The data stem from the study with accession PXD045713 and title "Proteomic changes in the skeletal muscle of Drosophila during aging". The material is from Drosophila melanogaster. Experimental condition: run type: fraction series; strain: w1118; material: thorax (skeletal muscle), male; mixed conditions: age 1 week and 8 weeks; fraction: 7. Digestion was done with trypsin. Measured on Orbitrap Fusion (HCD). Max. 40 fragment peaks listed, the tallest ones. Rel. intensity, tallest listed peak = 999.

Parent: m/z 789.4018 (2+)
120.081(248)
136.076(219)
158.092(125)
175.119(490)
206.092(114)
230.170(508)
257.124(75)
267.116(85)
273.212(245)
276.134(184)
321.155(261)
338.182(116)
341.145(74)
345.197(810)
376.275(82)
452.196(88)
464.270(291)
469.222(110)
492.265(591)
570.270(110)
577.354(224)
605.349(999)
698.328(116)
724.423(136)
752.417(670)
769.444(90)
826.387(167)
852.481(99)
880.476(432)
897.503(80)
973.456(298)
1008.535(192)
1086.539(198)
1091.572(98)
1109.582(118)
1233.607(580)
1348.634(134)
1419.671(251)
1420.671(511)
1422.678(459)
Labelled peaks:
175.12 → y1 +R
338.18 → y2 +Y
469.22 → y3 +M
570.27 → y4 +T
698.33 → y5 +Q
826.39 → y6 +Q
973.46 → y7 +F
1086.54 → y8 +L
1233.61 → y9 +F
345.20 → b1 +[+229.1629]-D
492.27 → b2 +F
605.35 → b3 +L
752.42 → b4 +F
880.48 → b5 +Q
1008.54 → b6 +Q
1109.58 → b7 +T
158.09 → y1-NH3
321.16 → y2-NH3
452.20 → y3-NH3
1091.57 → b7-H2O
464.27 → a2
577.35 → a3
724.42 → a4
852.48 → a5
257.12 → int(QQ)
276.13 → int(FQ)
120.08 → F immonium
136.08 → Y immonium
230.17 → intact tag
Top candidate: [+229.1629]-DFLFQQTMYR
ID confidence: very high, 99%
PTMs: a TMT 6/10/11-plex tag on the N-terminus
Elemental formula: C70[13C]4H109N16[15N]O19S
Calculated mass: 1576.7911 Da
Backbone bonds with an ion: 9 of 9
Protein: Lactoylglutathione lyase (Glo1, A1Z6X6)
Taxon: Drosophila melanogaster